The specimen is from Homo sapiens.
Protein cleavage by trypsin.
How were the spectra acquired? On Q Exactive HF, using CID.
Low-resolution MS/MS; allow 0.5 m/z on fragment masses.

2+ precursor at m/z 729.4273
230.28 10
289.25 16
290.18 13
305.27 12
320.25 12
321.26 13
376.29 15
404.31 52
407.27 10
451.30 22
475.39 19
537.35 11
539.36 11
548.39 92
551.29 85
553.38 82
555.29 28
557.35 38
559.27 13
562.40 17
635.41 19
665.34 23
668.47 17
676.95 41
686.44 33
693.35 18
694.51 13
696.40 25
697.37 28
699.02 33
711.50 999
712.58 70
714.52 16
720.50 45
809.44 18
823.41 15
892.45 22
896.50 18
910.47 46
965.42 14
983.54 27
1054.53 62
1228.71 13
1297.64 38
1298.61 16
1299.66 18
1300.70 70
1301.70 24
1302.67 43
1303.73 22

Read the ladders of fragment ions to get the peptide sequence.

The precursor, m/z 729.4273 with charge state 2+, has neutral mass 1456.840 Da.

y ions, from the C-terminus, starting at water plus a proton (19.018):
y1 451.30: +432.28 = K(+304.21)
y2 548.39: +97.09 = P
y3 635.41: +87.02 = S
y 983.54: +348.13 = a gap, left open
y 1054.53: +70.99 = A
MH+ - last y ion: 403.32 = V with the terminal +304.21

With a proton (1.007) as the starting point, the b ladder from the N-terminus reads:
b1 404.31: +403.30 = V with the terminal +304.21
b 823.41: +419.10 = a gap, left open
b 910.47: +87.06 = S
Delta mass, final b ion to full peptide (MH+ minus water): 529.37 = a gap, perhaps K(+304.21) + P

What the steps support is (tmtpro)-VA[348.13 Da]SPK(tmtpro); they leave the rest open.

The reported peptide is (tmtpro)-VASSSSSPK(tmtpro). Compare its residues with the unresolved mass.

- SSSS: calculated 348.128, observed 348.13
Total: 1456.838 Da calculated, 1456.840 Da from the precursor.

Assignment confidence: firm
Fragment matches:
  404.31 b_1
  451.30 y_1
  548.39 y_2
  635.41 y_3
  720.50 p-H2O++
  823.41 b_6
  892.45 b_7-H2O
  910.47 b_7
  983.54 y_7
  1054.53 y_8